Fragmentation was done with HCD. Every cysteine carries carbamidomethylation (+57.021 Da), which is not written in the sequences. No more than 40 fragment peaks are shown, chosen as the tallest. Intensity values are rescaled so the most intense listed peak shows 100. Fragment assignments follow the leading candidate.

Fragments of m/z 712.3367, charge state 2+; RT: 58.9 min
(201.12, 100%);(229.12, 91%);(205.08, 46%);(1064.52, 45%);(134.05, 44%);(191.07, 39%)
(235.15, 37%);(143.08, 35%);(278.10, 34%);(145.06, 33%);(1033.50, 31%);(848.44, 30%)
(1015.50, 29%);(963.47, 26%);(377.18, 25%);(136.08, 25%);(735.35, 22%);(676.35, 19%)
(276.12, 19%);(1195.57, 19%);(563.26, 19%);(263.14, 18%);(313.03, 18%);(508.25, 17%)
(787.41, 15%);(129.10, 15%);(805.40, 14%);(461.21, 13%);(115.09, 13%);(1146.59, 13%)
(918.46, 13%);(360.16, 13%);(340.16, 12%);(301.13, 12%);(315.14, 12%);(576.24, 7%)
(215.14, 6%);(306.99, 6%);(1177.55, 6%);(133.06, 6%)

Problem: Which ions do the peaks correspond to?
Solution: 134.05 y1 | 145.06 internal SG | 191.07 y2 | 201.12 a2 | 229.12 b2 | 278.10 y3 | 360.16 b3 | 461.21 b4 | 576.24 b5 | 735.35 y7 | 848.44 y8 | 963.47 y9 | 1033.50 b9 | 1064.52 y10 | 1177.55 y11-H2O | 1195.57 y11

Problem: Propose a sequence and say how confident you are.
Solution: DLMTDLKSEISGD
Reliability: high, 99%
Alternative assignments: -

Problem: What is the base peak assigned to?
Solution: The peak at m/z 201.12 comes from a2, that is, the first 2 residues (DL), charge 1+, minus CO.